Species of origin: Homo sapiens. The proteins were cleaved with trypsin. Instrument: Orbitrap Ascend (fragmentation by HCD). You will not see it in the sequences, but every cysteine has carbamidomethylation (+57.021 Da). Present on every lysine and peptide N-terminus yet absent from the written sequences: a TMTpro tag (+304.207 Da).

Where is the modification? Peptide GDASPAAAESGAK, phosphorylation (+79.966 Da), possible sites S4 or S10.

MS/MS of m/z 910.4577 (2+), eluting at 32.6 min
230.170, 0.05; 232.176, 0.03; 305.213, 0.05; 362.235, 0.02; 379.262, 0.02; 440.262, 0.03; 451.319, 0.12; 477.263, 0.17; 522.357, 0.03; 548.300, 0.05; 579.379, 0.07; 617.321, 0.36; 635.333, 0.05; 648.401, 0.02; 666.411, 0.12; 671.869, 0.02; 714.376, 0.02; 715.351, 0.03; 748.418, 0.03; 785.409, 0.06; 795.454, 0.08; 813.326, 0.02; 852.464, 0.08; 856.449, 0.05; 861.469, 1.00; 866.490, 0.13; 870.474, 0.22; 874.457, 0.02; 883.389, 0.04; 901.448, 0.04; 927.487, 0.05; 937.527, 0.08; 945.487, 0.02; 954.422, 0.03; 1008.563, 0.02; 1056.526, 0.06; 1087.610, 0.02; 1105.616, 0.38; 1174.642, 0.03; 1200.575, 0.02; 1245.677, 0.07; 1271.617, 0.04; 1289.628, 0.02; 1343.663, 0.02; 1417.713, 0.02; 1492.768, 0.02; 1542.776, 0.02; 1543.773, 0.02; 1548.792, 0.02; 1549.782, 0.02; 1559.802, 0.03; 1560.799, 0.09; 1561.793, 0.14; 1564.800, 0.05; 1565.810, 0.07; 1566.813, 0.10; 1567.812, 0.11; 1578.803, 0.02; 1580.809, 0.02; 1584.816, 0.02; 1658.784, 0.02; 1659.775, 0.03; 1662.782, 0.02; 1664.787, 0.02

Checked against y4 at 666.411, y6 at 866.490 and y9 at 1105.616: S4 fits, no fit for S10. S4 carries the modification: GDAS[+79.9663]PAAAESGAK.

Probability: 0.99
Assignments: 305.213 -> whole tag, 362.235 -> b1, 451.319 -> y1, 477.263 -> b2, 522.357 -> y2, 548.300 -> b3, 579.379 -> y3, 617.321 -> b4-H3PO4, 648.401 -> y4-H2O, 666.411 -> y4, 714.376 -> b5-H3PO4, 785.409 -> b6-H3PO4, 795.454 -> y5, 856.449 -> b7-H3PO4, 861.469 -> p-H3PO4++, 866.490 -> y6, 883.389 -> b6, 901.448 -> p-H2O++, 927.487 -> b8-H3PO4, 937.527 -> y7, 954.422 -> b7, 1008.563 -> y8, 1056.526 -> b9-H3PO4, 1087.610 -> y9-H2O, 1105.616 -> y9, 1174.642 -> y10-H3PO4, 1200.575 -> b11-H3PO4, 1245.677 -> y11-H3PO4, 1271.617 -> b12-H3PO4, 1343.663 -> y11